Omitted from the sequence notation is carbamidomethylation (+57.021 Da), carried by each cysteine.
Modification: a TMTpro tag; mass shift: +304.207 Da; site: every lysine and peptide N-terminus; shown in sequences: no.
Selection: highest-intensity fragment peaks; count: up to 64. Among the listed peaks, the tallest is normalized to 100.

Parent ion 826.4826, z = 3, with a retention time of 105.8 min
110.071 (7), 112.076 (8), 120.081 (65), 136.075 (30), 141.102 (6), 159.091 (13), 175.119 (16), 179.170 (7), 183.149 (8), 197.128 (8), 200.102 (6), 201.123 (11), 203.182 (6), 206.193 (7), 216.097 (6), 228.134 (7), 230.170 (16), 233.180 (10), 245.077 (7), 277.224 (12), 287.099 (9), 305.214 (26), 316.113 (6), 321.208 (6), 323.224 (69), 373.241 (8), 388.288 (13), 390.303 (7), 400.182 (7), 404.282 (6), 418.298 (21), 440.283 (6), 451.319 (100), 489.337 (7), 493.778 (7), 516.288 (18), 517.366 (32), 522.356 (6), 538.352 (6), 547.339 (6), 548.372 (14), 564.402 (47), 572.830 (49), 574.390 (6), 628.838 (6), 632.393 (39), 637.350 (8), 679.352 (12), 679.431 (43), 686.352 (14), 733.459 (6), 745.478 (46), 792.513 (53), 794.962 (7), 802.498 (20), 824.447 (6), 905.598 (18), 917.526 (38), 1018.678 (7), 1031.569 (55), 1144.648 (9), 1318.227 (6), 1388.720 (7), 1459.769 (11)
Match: IVDLGDNLEDALILDIK
Est. probability: 99%
Chemical formula: C99[13C]14H191N21[15N]4O35; Monoisotopic mass: 2476.4286 Da; Precursor mass error: -1.0 ppm; Backbone bonds with an ion: 15 of 16; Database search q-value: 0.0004; Precursor neutral mass: 2476.426 Da
Matched peaks:
451.319  y(1)
564.402  y(2)
679.431  y(3)
792.513  y(4)
905.598  y(5)
1018.678  y(6)
418.298  b(1)
517.366  b(2)
632.393  b(3)
745.478  b(4)
802.498  b(5)
917.526  b(6)
1031.569  b(7)
1144.648  b(8)
1388.720  b(10)
1459.769  b(11)
390.303  a(1)
228.134  int NL
245.077  int ED
287.099  int GDN
316.113  int EDA
400.182  int LGDN
305.214  intact tag

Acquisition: Sample origin: Homo sapiens. Proteins were subjected to digestion with trypsin. Fragmentation by HCD; spectra measured on Orbitrap Exploris 480.